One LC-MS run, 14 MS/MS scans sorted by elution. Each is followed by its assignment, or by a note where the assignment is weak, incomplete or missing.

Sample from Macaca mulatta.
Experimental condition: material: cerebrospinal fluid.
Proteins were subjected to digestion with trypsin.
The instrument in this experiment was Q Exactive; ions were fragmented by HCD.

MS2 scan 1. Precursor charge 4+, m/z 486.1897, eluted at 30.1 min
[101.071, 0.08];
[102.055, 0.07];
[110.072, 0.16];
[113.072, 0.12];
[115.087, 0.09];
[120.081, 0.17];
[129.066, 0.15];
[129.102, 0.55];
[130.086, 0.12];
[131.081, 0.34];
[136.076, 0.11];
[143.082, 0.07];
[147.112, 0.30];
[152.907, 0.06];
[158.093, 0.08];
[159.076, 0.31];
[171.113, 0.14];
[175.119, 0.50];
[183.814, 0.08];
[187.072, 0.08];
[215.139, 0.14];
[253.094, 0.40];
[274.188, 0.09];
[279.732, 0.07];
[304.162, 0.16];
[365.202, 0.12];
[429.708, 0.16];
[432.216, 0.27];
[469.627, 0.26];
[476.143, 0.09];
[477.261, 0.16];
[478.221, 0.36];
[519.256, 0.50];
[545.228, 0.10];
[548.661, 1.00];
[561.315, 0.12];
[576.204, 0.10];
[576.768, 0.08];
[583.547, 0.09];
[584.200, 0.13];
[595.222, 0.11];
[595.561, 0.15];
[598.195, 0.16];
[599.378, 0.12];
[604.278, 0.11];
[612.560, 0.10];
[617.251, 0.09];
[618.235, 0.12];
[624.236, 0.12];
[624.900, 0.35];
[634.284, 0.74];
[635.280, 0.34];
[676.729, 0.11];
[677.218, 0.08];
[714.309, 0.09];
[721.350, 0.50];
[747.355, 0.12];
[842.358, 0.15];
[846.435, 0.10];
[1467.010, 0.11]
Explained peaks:
ion	m/z
immonium Q	101.071
immonium E	102.055
immonium H	110.072
a2	131.081
y1-NH3	158.093
b2	159.076
y1	175.119
y2	304.162
y3	432.216
y4	519.256
b10 2+	548.661
y15 3+	595.222
y15 3+ 13C	595.561
b11 2+	598.195
y5-NH3	617.251
y16 3+	624.236
y5	634.284
y6	747.355
y7	846.435
Assignment: ASDDSNEHSDVIDSQER with a calcium ion in place of two protons (+37.947 Da) (unlocalised)
ID confidence: 90%
Other contenders: none

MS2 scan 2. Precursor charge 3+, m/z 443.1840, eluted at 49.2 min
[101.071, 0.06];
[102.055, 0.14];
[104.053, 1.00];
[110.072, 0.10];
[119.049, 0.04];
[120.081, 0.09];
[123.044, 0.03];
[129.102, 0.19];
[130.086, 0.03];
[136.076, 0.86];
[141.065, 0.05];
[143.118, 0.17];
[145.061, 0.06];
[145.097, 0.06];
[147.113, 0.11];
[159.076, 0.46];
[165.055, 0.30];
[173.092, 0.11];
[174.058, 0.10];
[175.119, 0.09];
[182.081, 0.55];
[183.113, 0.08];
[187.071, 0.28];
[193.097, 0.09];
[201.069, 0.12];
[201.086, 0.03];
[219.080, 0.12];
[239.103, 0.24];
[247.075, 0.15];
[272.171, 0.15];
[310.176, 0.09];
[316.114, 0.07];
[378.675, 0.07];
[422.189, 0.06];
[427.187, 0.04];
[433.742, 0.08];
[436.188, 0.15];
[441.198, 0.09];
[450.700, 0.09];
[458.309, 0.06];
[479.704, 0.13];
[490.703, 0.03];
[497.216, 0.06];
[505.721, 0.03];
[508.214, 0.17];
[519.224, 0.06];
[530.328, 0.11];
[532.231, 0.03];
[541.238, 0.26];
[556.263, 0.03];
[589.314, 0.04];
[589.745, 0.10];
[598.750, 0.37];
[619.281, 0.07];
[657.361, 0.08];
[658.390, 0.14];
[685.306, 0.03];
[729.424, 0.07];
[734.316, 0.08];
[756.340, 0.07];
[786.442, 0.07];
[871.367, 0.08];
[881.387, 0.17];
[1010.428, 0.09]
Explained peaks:
ion	m/z
immonium E	102.055
immonium M	104.053
immonium H	110.072
immonium F	120.081
immonium Y	136.076
internal-SG	145.061
internal-DA-CO	159.076
internal-AE-CO	173.092
y1	182.081
internal-DA	187.071
internal-AE	201.086
a2	219.080
y2	239.103
b2	247.075
internal-DAE	316.114
y7 2+	441.198
y8 2+	505.721
y9-H2O 2+	532.231
y9 2+	541.238
internal-FRHD	556.263
y10-H2O 2+	589.745
y10 2+	598.750
y6	734.316
y7	881.387
y8	1010.428
Assignment: MDAEFRHDSGY
ID confidence: 99%
Other contenders: none
Formula: C56H78N16O20S | Intensity explained: 61%

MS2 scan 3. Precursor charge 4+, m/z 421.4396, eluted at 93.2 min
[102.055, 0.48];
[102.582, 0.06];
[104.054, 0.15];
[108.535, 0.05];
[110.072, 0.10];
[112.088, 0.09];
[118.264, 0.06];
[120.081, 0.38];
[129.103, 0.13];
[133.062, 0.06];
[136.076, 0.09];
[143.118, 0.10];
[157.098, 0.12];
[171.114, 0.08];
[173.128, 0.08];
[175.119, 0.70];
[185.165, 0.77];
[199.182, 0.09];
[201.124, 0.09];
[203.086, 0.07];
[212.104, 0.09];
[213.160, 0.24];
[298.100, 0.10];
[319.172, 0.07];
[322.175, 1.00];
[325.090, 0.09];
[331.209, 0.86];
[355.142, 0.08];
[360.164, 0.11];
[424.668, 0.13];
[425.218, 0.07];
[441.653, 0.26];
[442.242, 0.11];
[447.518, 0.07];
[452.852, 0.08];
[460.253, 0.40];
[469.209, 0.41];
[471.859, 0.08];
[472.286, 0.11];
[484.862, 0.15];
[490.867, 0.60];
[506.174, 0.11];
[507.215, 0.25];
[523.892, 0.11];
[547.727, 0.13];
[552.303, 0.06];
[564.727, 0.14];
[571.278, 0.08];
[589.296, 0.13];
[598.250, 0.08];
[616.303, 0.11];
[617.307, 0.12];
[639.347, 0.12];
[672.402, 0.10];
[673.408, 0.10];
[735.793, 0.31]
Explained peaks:
ion	m/z
immonium E	102.055
immonium M	104.054
immonium R-NH3	112.088
y1	175.119
a2	185.165
internal-GGP	212.104
b2	213.160
y3	331.209
y4-H2O	442.242
y4	460.253
y9 2+	507.215
y10 2+	564.727
y5-H2O	571.278
y5	589.296
y14 2+	735.793
Assignment: LVGGPMDASVEEEGVR with a calcium ion in place of two protons (+37.947 Da); the site is not settled
ID confidence: 40%
Other contenders: none

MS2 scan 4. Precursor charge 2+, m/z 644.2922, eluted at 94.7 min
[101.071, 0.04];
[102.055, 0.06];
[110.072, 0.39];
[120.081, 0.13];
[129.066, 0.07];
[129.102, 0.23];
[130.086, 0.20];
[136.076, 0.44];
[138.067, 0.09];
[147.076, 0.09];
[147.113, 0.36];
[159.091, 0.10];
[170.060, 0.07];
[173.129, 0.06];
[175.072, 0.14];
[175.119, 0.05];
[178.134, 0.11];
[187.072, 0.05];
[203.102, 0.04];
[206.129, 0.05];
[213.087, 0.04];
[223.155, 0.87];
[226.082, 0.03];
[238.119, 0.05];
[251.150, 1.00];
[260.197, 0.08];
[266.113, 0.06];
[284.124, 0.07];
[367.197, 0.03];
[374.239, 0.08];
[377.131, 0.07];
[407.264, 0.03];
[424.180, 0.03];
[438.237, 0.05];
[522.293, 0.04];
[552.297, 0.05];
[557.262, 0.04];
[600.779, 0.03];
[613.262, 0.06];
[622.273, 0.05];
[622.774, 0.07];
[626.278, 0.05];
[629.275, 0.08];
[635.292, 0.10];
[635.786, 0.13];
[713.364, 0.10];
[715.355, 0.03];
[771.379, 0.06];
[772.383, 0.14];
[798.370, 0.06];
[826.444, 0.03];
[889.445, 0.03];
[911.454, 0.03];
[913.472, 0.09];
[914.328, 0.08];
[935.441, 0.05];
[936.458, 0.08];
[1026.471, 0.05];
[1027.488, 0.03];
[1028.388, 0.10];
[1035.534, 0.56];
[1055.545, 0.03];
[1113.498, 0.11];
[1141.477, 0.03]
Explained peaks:
ion	m/z
y1-H2O	129.102
y1-NH3	130.086
a2	147.076
y1	147.113
immonium W	159.091
b2	175.072
y2	260.197
y3	374.239
b4	377.131
y9 2+	557.262
y10 2+	600.779
p-H2O 2+	635.292
p-NH3 2+	635.786
y6	798.370
y7	911.454
y8	1026.471
b9	1028.388
y9	1113.498
b10	1141.477
Assignment: SSSDLTWDNLK + a sodium ion in place of a proton (+21.982 Da) (site open)
ID confidence: 90%
Other contenders: none

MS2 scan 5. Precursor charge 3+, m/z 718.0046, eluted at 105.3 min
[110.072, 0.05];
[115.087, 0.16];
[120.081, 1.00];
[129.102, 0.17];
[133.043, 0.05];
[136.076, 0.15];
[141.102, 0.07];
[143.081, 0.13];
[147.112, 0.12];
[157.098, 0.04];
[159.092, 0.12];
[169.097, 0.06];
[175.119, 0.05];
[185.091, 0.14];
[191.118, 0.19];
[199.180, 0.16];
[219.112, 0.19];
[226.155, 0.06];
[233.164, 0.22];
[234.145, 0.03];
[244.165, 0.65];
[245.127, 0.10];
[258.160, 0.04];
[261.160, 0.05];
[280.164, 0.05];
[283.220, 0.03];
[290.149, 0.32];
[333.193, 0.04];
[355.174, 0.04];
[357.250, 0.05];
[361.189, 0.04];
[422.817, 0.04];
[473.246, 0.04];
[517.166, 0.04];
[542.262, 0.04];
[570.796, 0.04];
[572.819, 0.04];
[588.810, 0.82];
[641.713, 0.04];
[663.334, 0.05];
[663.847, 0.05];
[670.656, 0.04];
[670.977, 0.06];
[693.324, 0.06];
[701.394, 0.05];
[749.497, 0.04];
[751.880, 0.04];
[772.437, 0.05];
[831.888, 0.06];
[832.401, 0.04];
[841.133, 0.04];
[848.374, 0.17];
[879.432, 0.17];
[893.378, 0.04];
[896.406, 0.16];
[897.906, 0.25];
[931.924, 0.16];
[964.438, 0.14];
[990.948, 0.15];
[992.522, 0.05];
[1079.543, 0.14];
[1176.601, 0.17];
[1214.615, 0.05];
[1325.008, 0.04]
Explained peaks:
ion	m/z
a2	115.087
immonium F	120.081
y1-H2O	129.102
immonium C(cam)	133.043
b2	143.081
y1	147.112
y2-H2O	226.155
y2	244.165
b3	290.149
a4	333.193
y3	357.250
b4	361.189
y6	701.394
y13 2+	751.880
y7	772.437
y14 2+	831.888
y15 2+	896.406
y16 2+	931.924
Assignment: AAFAEC[+57.0215]C[+57.0215]QAADK[+57.0215]AAC[+57.0215]LLPK
ID confidence: 70%
Other contenders: none

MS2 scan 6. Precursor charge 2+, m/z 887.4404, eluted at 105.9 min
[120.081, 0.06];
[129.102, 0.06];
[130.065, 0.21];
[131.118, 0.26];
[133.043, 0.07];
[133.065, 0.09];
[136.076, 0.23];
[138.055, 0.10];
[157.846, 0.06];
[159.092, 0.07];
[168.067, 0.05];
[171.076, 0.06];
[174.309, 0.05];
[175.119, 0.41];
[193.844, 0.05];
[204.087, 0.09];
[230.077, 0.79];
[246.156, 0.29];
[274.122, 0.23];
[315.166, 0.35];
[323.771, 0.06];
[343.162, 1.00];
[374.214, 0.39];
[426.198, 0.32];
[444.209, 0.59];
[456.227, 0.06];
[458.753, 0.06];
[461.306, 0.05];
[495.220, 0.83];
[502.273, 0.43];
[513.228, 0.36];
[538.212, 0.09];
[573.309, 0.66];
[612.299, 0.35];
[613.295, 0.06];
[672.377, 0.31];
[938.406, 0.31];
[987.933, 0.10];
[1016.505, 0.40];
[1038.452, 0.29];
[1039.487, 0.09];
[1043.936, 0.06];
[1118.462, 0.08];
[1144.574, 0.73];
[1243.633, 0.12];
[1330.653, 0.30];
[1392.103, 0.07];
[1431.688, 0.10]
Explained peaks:
ion	m/z
y1	175.119
b2	230.077
y2	246.156
a3	315.166
b3	343.162
y3	374.214
b4-H2O	426.198
b4	444.209
y4	502.273
b5-H2O	513.228
y5	573.309
b6-H2O	612.299
y6	672.377
y9	1016.505
y10	1144.574
y11	1243.633
Assignment: [+43.0058]-DALTSVQESQVAQQAR
ID confidence: 90%
Other contenders: none
Formula: C71H120N24O29 | Intensity explained: 63%

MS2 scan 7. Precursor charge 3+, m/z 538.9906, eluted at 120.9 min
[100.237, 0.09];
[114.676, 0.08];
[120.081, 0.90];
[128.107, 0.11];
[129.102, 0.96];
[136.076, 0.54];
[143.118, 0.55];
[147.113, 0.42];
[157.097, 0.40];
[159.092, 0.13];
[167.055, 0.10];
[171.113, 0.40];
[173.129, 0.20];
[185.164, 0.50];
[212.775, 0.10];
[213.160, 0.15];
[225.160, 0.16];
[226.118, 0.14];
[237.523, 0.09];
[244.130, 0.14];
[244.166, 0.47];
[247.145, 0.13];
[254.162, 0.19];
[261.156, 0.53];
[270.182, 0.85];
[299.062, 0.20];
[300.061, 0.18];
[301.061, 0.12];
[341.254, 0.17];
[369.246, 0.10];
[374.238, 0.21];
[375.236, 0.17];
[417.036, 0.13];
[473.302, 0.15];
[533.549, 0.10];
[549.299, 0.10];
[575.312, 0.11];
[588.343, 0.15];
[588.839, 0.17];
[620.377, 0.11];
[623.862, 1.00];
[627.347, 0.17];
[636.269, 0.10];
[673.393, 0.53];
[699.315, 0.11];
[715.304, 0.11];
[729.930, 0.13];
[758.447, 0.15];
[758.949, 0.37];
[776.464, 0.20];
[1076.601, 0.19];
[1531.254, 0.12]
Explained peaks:
ion	m/z
immonium F	120.081
a2	129.102
internal-GL-CO	143.118
y1	147.113
b2	157.097
internal-GL	171.113
internal-LV-CO	185.164
internal-LV	213.160
y2-NH3	244.130
internal-VF	247.145
y2	261.156
b3	270.182
a4	341.254
b4	369.246
y3	374.238
y4	473.302
y10 2+	588.343
y10 2+ 13C	588.839
y5	620.377
y11 2+	623.862
y12 2+	673.393
y13 2+	729.930
y14 2+	758.447
y7	776.464
y9	1076.601
Assignment: VGLVAVDK[+57.0215]GVFVLNK
ID confidence: 70%
Other contenders: none

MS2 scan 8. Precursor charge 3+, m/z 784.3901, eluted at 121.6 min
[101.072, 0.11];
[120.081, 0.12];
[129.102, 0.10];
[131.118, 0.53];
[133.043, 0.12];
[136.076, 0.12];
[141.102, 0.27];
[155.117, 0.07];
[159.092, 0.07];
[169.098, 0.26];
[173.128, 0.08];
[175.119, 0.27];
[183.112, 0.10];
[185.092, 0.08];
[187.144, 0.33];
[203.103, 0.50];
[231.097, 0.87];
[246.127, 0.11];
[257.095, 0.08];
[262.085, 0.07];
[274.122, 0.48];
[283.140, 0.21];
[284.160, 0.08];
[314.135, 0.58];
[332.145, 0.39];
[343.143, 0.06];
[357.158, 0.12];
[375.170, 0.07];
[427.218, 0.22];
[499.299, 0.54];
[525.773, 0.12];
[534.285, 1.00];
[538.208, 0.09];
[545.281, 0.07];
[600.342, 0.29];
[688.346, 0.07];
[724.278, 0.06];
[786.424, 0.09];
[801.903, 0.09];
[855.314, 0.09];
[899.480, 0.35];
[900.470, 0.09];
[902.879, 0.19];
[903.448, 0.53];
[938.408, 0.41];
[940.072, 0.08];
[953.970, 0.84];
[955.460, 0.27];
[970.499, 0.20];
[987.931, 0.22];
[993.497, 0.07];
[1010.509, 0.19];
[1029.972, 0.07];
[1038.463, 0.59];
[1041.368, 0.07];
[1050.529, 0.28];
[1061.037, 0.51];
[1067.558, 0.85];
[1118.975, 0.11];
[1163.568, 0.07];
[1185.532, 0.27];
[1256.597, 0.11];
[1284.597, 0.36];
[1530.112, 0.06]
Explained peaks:
ion	m/z
immonium Q	101.072
immonium F	120.081
internal-PA-CO	141.102
internal-PA	169.098
y1	175.119
a2	203.103
b2	231.097
internal-PAN	283.140
b3-H2O	314.135
b3	332.145
b4-H2O	427.218
y4	499.299
y10-NH3 2+	525.773
y10 2+	534.285
y5	600.342
y8	899.480
y17 2+	903.448
y18 2+	953.970
y9	970.499
y19 2+	1010.509
y10-NH3	1050.529
y20 2+	1061.037
y10	1067.558
b11	1185.532
b12	1284.597
Assignment: TETITGFQVDAVPANGQTPVQR with a sodium ion in place of a proton (+21.982 Da) (unlocalised)
ID confidence: 90%
Other contenders: none

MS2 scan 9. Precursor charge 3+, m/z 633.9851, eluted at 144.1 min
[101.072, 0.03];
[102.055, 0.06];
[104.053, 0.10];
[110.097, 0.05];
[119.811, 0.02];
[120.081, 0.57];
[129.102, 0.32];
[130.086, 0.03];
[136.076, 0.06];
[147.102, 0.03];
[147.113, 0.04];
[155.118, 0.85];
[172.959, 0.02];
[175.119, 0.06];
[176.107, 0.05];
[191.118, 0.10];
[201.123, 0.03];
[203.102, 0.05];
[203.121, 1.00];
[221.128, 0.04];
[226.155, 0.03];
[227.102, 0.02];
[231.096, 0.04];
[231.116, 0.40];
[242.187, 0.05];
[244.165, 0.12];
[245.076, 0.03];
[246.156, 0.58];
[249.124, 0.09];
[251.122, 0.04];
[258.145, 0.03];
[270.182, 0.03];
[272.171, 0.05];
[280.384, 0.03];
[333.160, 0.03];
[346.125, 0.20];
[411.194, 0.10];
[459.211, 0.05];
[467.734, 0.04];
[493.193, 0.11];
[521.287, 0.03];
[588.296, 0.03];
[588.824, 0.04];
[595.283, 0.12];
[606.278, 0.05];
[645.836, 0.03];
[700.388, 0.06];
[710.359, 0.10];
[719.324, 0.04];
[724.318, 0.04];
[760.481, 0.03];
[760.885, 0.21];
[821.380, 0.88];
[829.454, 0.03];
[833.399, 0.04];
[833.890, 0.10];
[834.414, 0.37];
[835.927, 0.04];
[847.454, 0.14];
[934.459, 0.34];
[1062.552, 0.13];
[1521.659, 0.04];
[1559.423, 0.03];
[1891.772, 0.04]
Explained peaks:
ion	m/z
immonium E	102.055
immonium M	104.053
immonium F	120.081
y1	175.119
internal-TE-CO	203.102
a2	203.121
internal-FT-CO	221.128
internal-PE	227.102
internal-TE	231.096
b2	231.116
internal-LK	242.187
internal-ED	245.076
y2	246.156
internal-FT	249.124
internal-TED	346.125
y7 2+	411.194
internal-TEDL	459.211
y8 2+	467.734
internal-FTED	493.193
y5	595.283
y11 2+	645.836
y12 2+	710.359
y6	724.318
y13 2+	760.885
y7	821.380
y14 2+	834.414
y8	934.459
y9	1062.552
Assignment: VMFTEDLKLPESFDAR selected as M+2
ID confidence: 99%
Other contenders: none
Formula: C85H132N20O27S | Intensity explained: 68%

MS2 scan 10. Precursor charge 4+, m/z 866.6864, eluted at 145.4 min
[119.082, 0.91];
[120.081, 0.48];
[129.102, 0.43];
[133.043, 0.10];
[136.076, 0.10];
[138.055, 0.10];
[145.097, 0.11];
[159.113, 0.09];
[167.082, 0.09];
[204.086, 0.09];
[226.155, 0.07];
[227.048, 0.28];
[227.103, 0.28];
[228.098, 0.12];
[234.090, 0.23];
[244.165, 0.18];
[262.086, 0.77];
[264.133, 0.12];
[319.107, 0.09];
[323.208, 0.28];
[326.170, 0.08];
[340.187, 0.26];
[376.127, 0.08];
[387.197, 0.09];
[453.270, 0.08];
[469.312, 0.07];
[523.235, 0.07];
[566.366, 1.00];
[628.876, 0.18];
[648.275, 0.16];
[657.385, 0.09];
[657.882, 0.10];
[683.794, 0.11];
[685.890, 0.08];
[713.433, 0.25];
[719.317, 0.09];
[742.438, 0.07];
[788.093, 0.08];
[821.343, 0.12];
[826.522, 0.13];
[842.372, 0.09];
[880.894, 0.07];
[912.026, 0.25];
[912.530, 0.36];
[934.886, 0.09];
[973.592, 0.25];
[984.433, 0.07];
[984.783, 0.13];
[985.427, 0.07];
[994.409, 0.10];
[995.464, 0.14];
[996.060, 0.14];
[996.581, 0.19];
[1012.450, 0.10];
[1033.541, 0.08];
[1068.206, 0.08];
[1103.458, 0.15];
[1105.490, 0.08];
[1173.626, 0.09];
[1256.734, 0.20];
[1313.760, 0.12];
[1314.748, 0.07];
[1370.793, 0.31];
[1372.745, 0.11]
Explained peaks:
ion	m/z
immonium F	120.081
y1-H2O	129.102
immonium C(cam)	133.043
y2-H2O	226.155
internal-PE	227.103
a2	234.090
y2	244.165
b2	262.086
b3	319.107
internal-KPP	323.208
internal-PEL	340.187
b4	376.127
internal-PELL	453.270
y4	469.312
y5	566.366
y11 2+	628.876
b7	648.275
y12 2+	657.385
y12 2+ 13C	657.882
y13 2+	685.890
y6	713.433
y14 2+	742.438
b16 2+	821.343
y7	826.522
b9	842.372
y17 2+	912.026
y17 2+ 13C	912.530
y8	973.592
y19 2+	996.060
y31 3+	1068.206
b11	1103.458
y11	1256.734
y12	1313.760
y13	1370.793
Assignment: TC[+57.0215]GGGSKPPTC[+57.0215]PP[+15.9949]C[+57.0215]PAPELLGGPSVFLFPPKPK
ID confidence: 35%
Other contenders: TC[+57.0215]GGGSKPPTC[+57.0215]P[+15.9949]PC[+57.0215]PAPELLGGPSVFLFPPKPK (35%)

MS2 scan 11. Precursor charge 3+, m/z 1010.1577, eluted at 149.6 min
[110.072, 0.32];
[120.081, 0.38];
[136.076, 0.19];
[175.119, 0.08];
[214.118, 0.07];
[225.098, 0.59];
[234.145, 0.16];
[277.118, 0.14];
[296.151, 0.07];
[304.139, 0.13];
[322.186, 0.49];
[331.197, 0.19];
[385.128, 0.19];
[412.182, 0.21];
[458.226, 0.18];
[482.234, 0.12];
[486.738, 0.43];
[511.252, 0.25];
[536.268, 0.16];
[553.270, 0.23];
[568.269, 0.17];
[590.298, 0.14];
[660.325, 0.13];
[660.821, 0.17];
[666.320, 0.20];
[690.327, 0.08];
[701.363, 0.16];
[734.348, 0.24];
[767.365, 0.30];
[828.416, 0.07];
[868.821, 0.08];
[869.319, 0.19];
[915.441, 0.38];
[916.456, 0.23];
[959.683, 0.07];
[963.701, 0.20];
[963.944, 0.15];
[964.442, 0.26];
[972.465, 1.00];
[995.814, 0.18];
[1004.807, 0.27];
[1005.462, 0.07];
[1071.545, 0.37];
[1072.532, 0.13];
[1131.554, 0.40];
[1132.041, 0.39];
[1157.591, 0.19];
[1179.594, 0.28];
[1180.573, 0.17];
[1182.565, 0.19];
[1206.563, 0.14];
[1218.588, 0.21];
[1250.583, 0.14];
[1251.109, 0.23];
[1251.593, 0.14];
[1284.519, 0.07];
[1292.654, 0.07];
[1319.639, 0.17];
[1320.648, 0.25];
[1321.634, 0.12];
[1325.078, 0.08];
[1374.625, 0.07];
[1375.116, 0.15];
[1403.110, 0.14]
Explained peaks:
ion	m/z
immonium H	110.072
immonium F	120.081
immonium Y	136.076
y1	175.119
b2	214.118
internal-FE	277.118
b4-H2O	412.182
y8 2+	458.226
y4	482.234
y9 2+	486.738
b5-H2O	511.252
y10 2+	536.268
y5	553.270
b11 2+	568.269
y12 2+	660.325
b13 2+	660.821
b6	666.320
y6	690.327
b14 2+	734.348
b7	767.365
y8	915.441
y9	972.465
y10	1071.545
y21 2+	1131.554
b12	1206.563
y11	1218.588
y23 2+	1250.583
y12	1319.639
y12 13C	1320.648
Assignment: [+43.0058]-AVDTVHTPEAAANFELTFVGPQHAGSYR
ID confidence: 75%
Other contenders: none

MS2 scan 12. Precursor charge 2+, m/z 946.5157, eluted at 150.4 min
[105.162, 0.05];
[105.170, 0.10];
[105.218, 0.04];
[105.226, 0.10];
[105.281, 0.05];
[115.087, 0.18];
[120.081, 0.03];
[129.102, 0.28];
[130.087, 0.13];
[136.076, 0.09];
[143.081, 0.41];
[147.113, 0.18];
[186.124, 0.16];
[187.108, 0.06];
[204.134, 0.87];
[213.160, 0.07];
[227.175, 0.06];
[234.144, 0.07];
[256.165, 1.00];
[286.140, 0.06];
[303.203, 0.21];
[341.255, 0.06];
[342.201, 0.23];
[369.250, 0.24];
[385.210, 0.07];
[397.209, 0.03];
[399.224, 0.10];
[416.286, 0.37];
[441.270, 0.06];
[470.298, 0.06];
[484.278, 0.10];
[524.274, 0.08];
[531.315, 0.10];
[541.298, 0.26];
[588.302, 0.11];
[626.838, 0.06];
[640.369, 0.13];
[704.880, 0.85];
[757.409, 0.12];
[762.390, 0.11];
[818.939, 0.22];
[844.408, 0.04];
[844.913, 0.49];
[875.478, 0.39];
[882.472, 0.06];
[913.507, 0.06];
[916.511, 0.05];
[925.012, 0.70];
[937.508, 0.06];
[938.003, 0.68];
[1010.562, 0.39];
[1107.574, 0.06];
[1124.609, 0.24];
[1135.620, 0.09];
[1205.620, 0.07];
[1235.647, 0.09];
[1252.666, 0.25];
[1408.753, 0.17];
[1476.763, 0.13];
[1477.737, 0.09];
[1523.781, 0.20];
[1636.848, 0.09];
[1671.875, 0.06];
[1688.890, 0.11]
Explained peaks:
ion	m/z
a1	115.087
y1-H2O	129.102
y1-NH3	130.087
b1	143.081
y1	147.113
y2-H2O	186.124
y2-NH3	187.108
y2	204.134
internal-LV	213.160
internal-LL	227.175
b2	256.165
internal-LDG	286.140
y3	303.203
a3	341.255
internal-LLD	342.201
b3	369.250
internal-LDGV	385.210
internal-LLDG	399.224
y4	416.286
b4	484.278
y5	531.315
b5	541.298
y11 2+	626.838
b6	640.369
y13 2+	704.880
y7	757.409
y14 2+	762.390
y15 2+	818.939
y16 2+	875.478
b8	882.472
y8	913.507
p-H2O 2+	937.508
p-NH3 2+	938.003
y9	1010.562
y10-NH3	1107.574
y10	1124.609
b10	1135.620
y11-NH3	1235.647
y11	1252.666
y13	1408.753
y14	1523.781
b15-NH3	1671.875
b15	1688.890
Assignment: [+43.0058]-VLLDGVQNPRPEDLVGK
ID confidence: 90%
Other contenders: none
Formula: C82H138N24O27 | Intensity explained: 79%

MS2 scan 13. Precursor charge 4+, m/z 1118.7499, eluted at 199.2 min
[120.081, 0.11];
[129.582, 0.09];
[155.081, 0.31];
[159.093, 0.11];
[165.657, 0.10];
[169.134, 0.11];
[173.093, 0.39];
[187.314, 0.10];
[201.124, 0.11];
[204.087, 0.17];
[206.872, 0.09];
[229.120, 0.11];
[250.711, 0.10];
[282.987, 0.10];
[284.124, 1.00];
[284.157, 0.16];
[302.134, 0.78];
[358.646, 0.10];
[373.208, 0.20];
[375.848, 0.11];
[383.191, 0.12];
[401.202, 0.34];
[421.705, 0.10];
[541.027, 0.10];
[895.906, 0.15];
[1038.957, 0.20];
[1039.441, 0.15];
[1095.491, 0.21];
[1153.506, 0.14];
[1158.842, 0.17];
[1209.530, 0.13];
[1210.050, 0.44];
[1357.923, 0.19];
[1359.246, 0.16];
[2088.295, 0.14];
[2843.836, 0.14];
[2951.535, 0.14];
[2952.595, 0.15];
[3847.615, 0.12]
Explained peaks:
ion	m/z
immonium F	120.081
b2-H2O	155.081
immonium W	159.093
b2	173.093
internal-EV-CO	201.124
internal-EV	229.120
b3-H2O	284.124
b3	302.134
a4	373.208
b4-H2O	383.191
b4	401.202
y14 2+	895.906
y17 2+	1039.441
y19 2+	1153.506
y10-NH3	1209.530
y20 2+	1210.050
y34 3+	1357.923
b34-H2O	3847.615
Assignment: ATEVPVSWESFNNGDC[+57.0215]FILDLGN[+0.9840]DIHQWC[+57.0215]GSNSNRFER
ID confidence: 25%
Other contenders: ATEVPVSWESFNN[+0.9840]GDC[+57.0215]FILDLGNDIHQWC[+57.0215]GSNSNRFER (10%)

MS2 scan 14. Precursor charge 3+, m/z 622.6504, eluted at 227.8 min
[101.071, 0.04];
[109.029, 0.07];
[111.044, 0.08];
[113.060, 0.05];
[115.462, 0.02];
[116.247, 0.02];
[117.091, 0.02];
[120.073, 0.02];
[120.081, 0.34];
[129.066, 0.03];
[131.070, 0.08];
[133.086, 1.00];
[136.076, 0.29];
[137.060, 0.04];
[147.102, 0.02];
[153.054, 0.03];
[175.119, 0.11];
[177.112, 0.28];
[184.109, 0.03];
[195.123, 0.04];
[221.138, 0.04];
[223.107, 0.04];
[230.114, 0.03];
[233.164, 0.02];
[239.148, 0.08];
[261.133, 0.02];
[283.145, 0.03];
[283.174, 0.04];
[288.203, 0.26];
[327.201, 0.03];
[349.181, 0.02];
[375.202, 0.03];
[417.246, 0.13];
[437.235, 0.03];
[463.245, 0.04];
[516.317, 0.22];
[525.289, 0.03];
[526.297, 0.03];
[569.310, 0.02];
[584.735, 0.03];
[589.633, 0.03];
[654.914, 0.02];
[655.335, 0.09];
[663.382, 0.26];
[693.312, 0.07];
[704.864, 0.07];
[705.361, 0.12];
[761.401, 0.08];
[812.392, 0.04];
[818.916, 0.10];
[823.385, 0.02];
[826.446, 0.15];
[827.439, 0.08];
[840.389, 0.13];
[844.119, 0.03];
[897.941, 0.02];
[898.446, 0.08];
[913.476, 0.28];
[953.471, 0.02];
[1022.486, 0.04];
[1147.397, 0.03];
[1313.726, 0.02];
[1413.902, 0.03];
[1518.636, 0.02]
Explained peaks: -
Assignment: unassigned